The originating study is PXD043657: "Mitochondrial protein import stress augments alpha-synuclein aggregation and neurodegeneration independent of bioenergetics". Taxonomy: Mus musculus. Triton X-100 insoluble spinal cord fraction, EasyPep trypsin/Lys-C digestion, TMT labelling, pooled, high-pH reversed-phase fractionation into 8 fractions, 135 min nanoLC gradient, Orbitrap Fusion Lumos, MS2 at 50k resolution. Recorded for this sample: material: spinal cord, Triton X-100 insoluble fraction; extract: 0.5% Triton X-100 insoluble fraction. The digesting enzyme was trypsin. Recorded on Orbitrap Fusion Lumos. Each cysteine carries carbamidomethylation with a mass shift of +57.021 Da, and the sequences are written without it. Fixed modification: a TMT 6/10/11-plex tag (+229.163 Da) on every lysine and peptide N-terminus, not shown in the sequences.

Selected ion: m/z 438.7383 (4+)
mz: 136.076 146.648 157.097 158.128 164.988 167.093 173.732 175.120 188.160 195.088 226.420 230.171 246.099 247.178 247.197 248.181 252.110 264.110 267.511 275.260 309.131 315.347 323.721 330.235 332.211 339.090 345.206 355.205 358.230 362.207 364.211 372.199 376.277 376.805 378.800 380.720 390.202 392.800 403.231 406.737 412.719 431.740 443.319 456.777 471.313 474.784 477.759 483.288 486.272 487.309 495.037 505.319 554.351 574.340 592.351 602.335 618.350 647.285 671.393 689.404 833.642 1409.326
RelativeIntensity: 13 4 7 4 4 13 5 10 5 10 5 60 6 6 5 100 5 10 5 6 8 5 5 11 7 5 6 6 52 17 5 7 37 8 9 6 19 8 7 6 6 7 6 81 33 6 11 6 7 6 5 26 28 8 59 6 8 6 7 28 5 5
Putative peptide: QLM(ox)HNGHPSEK (99%)
Mods: oxidation on M3
Error: +2.9 ppm
Protein: Spectrin beta chain, non-erythrocytic 1 (Sptbn1, Q62261)
Assigned peaks:
- 376.277: y1
- 505.319: y2
- 592.351: y3
- 689.404: y4
- 345.206: y4++
- 358.230: b1
- 471.313: b2
- 618.350: b3
- 487.309: y2-H2O
- 574.340: y3-H2O
- 671.393: y4-H2O
- 554.351: b3-CH4SO
- 330.235: a1
- 443.319: a2
- 309.131: int. HNG
- 230.171: intact tag